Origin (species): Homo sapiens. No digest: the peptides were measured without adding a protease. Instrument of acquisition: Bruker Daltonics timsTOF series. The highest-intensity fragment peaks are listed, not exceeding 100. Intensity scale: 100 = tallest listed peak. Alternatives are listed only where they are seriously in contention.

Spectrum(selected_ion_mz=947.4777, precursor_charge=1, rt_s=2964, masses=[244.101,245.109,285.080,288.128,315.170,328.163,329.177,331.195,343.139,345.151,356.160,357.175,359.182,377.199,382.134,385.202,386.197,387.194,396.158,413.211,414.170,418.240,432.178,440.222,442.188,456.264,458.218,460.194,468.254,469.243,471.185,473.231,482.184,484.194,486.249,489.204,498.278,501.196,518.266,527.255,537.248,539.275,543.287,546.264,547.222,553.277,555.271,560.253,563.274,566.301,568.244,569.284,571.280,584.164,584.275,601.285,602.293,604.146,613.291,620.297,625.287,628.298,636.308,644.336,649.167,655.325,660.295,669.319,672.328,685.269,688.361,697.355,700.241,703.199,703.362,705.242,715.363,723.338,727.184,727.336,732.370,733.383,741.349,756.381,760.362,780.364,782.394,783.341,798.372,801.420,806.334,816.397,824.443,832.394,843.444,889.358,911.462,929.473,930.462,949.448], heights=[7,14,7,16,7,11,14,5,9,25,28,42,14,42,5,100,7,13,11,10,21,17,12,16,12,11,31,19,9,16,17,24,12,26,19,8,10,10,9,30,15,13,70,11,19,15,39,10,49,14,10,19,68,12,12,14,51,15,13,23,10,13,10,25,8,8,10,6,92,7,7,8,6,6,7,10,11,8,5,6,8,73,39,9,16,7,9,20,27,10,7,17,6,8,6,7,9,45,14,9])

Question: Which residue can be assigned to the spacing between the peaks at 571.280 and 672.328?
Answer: Gap of 101.048 observed, consistent with residue mass 101.048 for threonine (T).

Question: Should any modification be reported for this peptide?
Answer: None.

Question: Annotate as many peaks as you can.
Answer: 377.199 -> y4; 563.274 -> y5 +W; 620.297 -> y6 +G; 733.383 -> y7 +I; 385.202 -> b4; 571.280 -> b5 +W; 672.328 -> b6 +T; 359.182 -> y4-H2O; 602.293 -> y6-H2O; 715.363 -> y7-H2O; 553.277 -> b5-H2O; 741.349 -> b7-H2O; 798.372 -> b8-H2O; 543.287 -> a5; 644.336 -> a6; 929.473 -> prec-H2O; 930.462 -> prec-NH3; 345.151 -> internal GWT; 432.178 -> internal GWTS

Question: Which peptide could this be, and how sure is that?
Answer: DVIGWTSGL 0.99

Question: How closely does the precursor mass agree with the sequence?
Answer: With a calculated m/z of 947.4833, the error comes to -5.9 ppm.

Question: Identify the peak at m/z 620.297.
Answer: m/z 620.297 represents y6, namely the last 6 residues (GWTSGL), charge 1+.

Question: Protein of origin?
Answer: Signal-induced proliferation-associated 1-like protein 2 (SIPA1L2, Q9P2F8), residues 899 to 907.